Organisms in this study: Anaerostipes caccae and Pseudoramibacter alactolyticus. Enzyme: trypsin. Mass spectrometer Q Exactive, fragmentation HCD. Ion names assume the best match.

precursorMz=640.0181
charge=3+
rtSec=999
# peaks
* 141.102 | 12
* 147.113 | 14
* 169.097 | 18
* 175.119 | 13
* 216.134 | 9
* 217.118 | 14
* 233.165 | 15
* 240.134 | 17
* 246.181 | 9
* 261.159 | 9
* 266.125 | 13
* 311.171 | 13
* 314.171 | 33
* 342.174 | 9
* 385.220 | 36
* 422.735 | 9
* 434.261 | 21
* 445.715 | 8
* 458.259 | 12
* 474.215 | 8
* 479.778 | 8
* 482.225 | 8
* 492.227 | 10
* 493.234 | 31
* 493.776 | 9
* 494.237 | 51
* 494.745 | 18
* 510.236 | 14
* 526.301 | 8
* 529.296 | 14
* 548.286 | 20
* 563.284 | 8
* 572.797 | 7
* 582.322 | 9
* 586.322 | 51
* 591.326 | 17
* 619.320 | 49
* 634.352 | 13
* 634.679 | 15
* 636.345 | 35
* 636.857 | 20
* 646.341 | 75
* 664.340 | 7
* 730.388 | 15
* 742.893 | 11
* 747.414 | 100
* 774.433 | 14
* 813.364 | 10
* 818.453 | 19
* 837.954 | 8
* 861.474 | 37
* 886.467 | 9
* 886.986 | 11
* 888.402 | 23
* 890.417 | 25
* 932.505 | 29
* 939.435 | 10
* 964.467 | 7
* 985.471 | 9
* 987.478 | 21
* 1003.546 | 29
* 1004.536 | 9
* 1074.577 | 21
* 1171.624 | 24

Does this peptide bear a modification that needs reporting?
No modification to report.

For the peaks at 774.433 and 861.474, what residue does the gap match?
Observed 87.041, residue mass 87.032, matched to serine (S).

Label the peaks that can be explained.
m/z 141.10: int(PA-28)
m/z 147.11: y1
m/z 169.10: int(PA)
m/z 216.13: int(SK)
m/z 240.13: int(PAA)
m/z 246.18: y2
m/z 311.17: int(PAAA)
m/z 385.22: b3
m/z 422.74: b7^2
m/z 434.26: y4
m/z 458.26: b8^2
m/z 493.78: b9^2
m/z 526.30: int(PAAASK)
m/z 529.30: b10^2
m/z 548.29: b4
m/z 586.32: y12^2
m/z 591.33: a5
m/z 619.32: b5
m/z 634.35: p-17^3
m/z 636.86: b12^2
m/z 646.34: y6
m/z 730.39: b6-17
m/z 742.89: b14^2
m/z 747.41: b6
m/z 774.43: y7
m/z 861.47: y8
m/z 886.47: b17^2
m/z 932.51: y9
m/z 1003.55: y10
m/z 1074.58: y11
m/z 1171.62: y12

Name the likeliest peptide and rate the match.
#1 RIDYAKPAAASKPDSTVK, probability 0.99

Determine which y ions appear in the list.
y1, y2, y4, y6, y7, y8, y9, y10, y11 and y12.

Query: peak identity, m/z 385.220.
m/z 385.220 is b3: the first 3 residues (RID), charge 1+.

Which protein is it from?
Mannosyl-glycoprotein endo-beta-N-acetylglucosaminidase (ANACAC_00137, B0M9G9, Anaerostipes caccae), residues 93 to 110.

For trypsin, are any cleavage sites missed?
Yes, 1: after R1.